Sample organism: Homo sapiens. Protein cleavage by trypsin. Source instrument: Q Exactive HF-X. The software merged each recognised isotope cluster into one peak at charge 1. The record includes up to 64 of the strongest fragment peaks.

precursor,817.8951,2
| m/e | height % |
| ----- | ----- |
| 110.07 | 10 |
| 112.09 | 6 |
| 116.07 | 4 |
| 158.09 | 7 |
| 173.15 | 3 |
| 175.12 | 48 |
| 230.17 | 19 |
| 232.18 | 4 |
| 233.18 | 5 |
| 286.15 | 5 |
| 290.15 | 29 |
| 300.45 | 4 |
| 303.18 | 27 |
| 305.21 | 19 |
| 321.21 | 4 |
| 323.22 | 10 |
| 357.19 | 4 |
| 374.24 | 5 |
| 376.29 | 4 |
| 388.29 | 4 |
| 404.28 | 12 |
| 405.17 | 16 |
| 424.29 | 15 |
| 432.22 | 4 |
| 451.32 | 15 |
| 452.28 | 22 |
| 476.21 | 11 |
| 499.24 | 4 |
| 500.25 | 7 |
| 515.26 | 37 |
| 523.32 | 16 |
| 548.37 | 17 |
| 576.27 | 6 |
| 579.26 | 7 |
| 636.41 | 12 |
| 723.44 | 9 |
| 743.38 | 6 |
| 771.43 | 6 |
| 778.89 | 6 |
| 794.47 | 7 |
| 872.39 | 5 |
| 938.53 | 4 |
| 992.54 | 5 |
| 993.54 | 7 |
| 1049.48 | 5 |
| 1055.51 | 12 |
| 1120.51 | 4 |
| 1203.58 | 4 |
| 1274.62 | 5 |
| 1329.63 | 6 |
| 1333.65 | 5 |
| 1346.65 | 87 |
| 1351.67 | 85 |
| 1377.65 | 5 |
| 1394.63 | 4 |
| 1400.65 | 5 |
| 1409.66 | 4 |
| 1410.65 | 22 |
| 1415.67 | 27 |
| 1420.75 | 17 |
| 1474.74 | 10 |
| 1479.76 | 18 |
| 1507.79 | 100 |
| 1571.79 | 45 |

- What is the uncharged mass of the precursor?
  The value is 1633.776 Da, the product of (m/z − 1.00728) and 2.

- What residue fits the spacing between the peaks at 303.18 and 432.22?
  The match is glutamate (E): gap 129.04, residue mass 129.04.

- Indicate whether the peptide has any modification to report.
  Yes - a TMTpro tag on the N-terminus, oxidation on M6 and oxidation on M8.

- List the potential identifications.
  (tmtpro)-FALSAM(ox)DM(ox)EQR, probability 0.99

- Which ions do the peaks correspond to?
  175.12 is y1, 515.26 is y4-CH4SO, 303.18 is y2, 452.28 is b1, 305.21 is whole tag, 523.32 is b2, 424.29 is a1, 636.41 is b3, 723.44 is b4, 579.26 is y4, 794.47 is b5, 158.09 is y1-NH3, 112.09 is R-NH3 immonium, 992.54 is b7-CH4SO, 286.15 is y2-NH3, 432.22 is y3

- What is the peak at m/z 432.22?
  The signal at m/z 432.22 corresponds to y3, namely the last 3 residues (EQR), charge 1+.